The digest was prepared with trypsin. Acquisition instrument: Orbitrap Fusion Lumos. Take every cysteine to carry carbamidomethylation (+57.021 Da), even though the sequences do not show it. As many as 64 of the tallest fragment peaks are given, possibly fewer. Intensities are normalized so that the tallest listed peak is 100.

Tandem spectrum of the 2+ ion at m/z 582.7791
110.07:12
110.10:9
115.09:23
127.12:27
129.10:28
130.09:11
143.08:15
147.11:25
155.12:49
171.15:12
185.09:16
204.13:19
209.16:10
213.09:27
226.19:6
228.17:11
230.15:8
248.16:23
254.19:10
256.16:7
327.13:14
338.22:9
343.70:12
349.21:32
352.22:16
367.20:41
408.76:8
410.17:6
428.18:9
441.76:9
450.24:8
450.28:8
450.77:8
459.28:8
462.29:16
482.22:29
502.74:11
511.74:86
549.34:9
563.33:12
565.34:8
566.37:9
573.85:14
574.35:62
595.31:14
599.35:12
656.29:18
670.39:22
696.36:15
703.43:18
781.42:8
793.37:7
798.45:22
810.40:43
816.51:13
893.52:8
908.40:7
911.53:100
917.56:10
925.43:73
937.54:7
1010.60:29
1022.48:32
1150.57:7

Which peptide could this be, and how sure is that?
AAPDNTIDYGK - 0.99

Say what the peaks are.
{"y1": 147.11, "y2": 204.13, "y3": 367.20, "y4": 482.22, "y5": 595.31, "y6": 696.36, "y7": 810.40, "y8": 925.43, "y9": 1022.48, "y9 2+": 511.74, "b2": 143.08, "y1-H2O": 129.10, "y1-NH3": 130.09, "y7-NH3": 793.37, "y8-NH3": 908.40, "y9-H2O 2+": 502.74, "a2": 115.09, "int. PDN": 327.13, "int. PDNT": 428.18, "int. PDNTID": 656.29}

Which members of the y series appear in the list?
y1, y2, y3, y4, y5, y6, y7, y8 and y9.